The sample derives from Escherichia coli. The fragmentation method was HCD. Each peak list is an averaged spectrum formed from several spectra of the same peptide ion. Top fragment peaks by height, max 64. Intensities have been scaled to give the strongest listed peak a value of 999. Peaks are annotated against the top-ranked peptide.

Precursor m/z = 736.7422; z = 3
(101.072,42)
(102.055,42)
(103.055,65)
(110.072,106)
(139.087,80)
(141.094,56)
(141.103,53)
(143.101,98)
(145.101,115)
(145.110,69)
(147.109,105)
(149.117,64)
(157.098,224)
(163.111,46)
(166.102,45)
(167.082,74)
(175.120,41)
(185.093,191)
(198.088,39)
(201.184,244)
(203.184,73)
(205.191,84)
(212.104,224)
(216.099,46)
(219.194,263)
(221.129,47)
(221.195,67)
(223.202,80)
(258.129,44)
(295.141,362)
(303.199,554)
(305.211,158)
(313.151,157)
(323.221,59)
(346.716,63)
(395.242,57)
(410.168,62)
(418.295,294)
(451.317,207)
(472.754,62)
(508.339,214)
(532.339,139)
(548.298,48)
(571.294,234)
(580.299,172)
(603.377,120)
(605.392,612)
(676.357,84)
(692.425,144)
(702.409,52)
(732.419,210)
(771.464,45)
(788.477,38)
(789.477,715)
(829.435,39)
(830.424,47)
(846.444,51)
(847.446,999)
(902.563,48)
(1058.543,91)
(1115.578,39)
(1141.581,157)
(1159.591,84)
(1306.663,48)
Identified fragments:
b5: 847.446
y5: 789.477
y3: 605.392
y3++: 303.199
PNT-H2O internal: 295.141
b1: 418.295
PN internal: 212.104
PS-CO internal: 157.098
y2: 508.339
b4: 732.419
y1: 451.317
PS internal: 185.093
intact tag: 305.211
b8-H2O: 1141.581
PNT internal: 313.151
y4: 692.425
b2: 532.339
b3: 603.377
b7: 1058.543
b8: 1159.591
PS-H2O internal: 167.082
y4++: 346.716
y5++: 395.242
y6: 902.563
b9: 1306.663
b5-NH3: 830.424
NT internal: 216.099
y5-H2O: 771.464
imm. E: 102.055
NT-H2O internal: 198.088
b5-H2O: 829.435
Peptide call: [iTRAQ8plex]-INAEDPNTFLPSPGK[iTRAQ8plex]
Posterior probability: 99%
PTMs: an iTRAQ 8-plex tag on the N-terminus and an iTRAQ 8-plex tag on K15
Molecular formula: C85[13C]14H158N24[15N]2O30
Intensity explained: 70%
Bonds covered: 13 of 14
Protein's organism: Escherichia coli
Order taken from the database: P6-N7